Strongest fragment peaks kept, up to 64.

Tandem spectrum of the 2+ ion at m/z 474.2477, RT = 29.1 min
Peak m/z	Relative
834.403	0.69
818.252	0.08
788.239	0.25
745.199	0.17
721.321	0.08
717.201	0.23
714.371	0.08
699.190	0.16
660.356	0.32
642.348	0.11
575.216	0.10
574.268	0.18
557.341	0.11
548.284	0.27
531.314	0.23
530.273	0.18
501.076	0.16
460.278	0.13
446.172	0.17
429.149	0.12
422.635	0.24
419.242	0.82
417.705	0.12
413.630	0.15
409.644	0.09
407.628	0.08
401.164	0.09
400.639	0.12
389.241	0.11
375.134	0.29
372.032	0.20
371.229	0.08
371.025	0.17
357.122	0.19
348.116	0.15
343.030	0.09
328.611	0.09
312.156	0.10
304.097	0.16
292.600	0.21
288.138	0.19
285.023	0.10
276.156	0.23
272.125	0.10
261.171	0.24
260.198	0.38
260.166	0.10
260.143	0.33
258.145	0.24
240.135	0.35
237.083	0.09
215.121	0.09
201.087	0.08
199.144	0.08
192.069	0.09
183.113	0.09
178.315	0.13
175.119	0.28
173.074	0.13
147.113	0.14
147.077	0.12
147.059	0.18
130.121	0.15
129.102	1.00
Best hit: IC[+71.0371]EAAEKI
Confidence: high, 95%
Modifications: propionamide on C2
Elemental formula: C40H70N10O14S
Error: +1.6 ppm
Share of listed intensity explained: 29%
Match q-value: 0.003
Precursor neutral mass: 946.481 Da
Assigned peaks: 260.143 (a2), 260.198 (y2), 272.125 (int(EAA)), 288.138 (b2), 357.122 (int(C[+71.0371]EA-18)), 371.229 (y3-18), 375.134 (int(C[+71.0371]EA)), 389.241 (y3), 401.164 (int(EAAE)), 417.705 (y7^2), 446.172 (int(C[+71.0371]EAA)), 460.278 (y4), 531.314 (y5), 642.348 (y6-18), 660.356 (y6), 834.403 (y7)

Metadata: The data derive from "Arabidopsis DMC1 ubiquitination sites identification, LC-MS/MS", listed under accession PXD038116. The protein sample was treated with trypsin for digestion. The instrument used was Orbitrap Fusion Lumos.